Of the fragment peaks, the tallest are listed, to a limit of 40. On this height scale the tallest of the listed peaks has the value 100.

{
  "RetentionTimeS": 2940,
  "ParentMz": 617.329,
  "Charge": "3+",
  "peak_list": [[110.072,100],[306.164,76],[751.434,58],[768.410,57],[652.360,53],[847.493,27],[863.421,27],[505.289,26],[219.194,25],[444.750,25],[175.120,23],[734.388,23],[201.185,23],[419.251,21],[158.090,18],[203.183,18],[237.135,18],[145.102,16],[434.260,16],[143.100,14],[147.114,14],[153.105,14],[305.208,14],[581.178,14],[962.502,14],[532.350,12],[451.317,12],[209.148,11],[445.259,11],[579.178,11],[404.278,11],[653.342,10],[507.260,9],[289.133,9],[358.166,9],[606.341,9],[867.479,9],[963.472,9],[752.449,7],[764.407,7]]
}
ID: [+304.2054]-EAFVHVVTLEDMR
Confidence: 99%
Lower-ranked matches: -
PTMs: an iTRAQ 8-plex tag on the N-terminus
Formula: C75[13C]7H132N21[15N]O24S
Share of listed intensity explained: 53%
Bond coverage: 8 of 12
Protein match: RNA-binding protein 12 (RBM12, Q9NTZ6)
Protein positions: 613-625
Species: Homo sapiens
Ion assignments: {"y1+ +R": 175.120, "y2+ +M": 306.164, "y7+": 863.421, "y8+ +V": 962.502, "b1+ +[+304.2054]-E": 434.260, "b2+ +A": 505.289, "b3+ +F": 652.360, "b4+ +V": 751.434, "b5++ +H": 444.750, "y1-NH3+": 158.090, "y2-NH3+": 289.133, "int. VH": 237.135, "H immonium": 110.072}

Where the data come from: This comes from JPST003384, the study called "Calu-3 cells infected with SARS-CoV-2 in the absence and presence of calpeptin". In terms of species, the sample is from Homo sapiens. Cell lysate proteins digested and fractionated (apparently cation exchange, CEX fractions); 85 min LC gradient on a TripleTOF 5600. The sample: strain: Calu-3; material: cells. The sample was digested using trypsin. The instrument used was TripleTOF 5600.